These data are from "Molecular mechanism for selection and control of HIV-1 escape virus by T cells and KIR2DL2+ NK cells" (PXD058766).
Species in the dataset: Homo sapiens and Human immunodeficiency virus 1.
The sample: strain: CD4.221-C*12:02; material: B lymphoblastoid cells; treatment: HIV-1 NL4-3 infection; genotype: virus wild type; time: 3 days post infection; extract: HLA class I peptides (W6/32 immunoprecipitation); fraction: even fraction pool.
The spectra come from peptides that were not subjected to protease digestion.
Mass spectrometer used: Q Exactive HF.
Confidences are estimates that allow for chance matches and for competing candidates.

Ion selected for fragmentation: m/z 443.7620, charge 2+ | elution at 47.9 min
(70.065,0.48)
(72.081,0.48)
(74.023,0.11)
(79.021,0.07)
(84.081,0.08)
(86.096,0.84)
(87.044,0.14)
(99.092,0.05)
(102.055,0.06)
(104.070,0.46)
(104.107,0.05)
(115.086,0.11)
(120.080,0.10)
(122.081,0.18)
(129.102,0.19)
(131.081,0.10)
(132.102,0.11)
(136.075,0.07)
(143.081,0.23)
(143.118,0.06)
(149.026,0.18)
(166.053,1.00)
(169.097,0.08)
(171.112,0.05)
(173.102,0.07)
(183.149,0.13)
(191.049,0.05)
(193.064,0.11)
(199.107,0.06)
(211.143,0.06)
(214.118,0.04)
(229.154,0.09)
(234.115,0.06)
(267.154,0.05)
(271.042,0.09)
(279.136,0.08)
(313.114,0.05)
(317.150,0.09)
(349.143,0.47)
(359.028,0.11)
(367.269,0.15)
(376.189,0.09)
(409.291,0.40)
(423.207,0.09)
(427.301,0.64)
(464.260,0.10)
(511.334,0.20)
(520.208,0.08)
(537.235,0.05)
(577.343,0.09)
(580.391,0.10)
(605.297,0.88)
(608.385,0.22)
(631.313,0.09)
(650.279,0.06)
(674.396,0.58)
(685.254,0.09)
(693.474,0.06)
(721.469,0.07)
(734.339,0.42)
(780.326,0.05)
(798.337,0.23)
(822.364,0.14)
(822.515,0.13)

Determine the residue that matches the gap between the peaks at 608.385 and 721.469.
Gap of 113.084 observed, consistent with residue mass 113.084 for leucine or isoleucine (L/I).

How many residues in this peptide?
Residue count: 8.

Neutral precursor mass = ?
885.509 Da = 2 × (m/z − 1.00728).

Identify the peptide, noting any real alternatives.
#1 AARVLPIM[Oxidation] (prob. 95%)

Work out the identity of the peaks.
70.07 P immonium, 72.08 V immonium, 86.10 L/I immonium, 102.06 y1-CH4SO, 115.09 a2, 143.08 b2, 166.05 y1, 279.14 y2, 376.19 y3, 511.33 b5, 580.39 a6, 608.39 b6, 693.47 a7, 721.47 b7

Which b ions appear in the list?
b2, b5, b6 and b7.

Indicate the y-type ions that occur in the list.
y1, y2 and y3.

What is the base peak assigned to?
The m/z 166.053 peak is y1, meaning the last residue (M), charge 1+.